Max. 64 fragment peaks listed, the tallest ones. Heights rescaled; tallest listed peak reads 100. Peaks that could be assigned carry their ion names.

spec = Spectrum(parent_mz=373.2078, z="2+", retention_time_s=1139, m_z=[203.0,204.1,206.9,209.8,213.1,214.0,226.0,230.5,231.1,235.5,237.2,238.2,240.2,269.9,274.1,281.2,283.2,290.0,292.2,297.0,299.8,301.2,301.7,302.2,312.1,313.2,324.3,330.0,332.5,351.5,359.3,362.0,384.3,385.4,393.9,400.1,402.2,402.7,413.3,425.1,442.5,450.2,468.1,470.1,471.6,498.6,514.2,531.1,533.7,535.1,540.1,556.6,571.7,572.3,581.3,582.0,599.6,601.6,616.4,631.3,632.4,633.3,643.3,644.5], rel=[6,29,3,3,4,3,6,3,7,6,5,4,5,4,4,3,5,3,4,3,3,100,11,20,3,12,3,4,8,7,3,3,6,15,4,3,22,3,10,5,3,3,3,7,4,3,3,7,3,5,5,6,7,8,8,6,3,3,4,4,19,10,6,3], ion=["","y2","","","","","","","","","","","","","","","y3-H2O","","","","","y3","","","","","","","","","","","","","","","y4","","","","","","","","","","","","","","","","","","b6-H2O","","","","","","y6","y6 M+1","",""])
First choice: ITETPGK
Conf.: confident, 99%
Molecular formula: C32H56N8O12
Monoisotopic mass: 744.4018 Da
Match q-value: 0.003
Precursor neutral mass: 744.401 Da

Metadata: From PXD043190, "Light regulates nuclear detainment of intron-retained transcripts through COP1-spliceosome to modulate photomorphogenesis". Source organism: Arabidopsis thaliana. Experimental condition: genotype: DCS6 overexpression (YFP tag); treatment: immunoprecipitation bait DCS6 (YFP tag). The enzyme used for digestion was trypsin. The peptide ions were fragmented by HCD; the mass spectrometer was Orbitrap Fusion. Fragment m/z values are accurate only to about 0.5.